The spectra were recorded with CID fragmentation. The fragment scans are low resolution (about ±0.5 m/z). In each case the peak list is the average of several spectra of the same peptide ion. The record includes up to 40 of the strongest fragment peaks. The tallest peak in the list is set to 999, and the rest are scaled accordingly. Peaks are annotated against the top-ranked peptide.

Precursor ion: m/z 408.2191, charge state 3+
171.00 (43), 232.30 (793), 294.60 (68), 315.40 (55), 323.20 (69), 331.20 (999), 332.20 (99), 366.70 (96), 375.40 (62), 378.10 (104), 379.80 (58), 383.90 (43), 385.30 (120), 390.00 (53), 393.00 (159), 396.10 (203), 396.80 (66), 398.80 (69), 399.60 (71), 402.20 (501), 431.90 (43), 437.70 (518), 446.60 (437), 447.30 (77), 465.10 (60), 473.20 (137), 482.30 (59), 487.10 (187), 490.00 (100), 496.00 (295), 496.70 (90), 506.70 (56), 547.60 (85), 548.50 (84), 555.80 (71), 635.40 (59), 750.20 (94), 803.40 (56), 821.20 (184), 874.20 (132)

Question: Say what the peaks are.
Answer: 232.30: y(2) | 331.20: y(3) | 402.20: y(4) | 473.20: y(5) | 294.60: y(6)^2 | 323.20: y(7)^2 | 379.80: y(8)^2 | 378.10: b(3) | 465.10: b(4) | 635.40: b(6) | 750.20: b(7) | 821.20: b(8) | 446.60: b(9)^2 | 496.00: b(10)^2 | 366.70: b(7)-H2O^2 | 803.40: b(8)-H2O | 437.70: b(9)-H2O^2 | 487.10: b(10)-H2O^2

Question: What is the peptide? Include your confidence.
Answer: LYTSLGDAAVGR
Probability: 0.99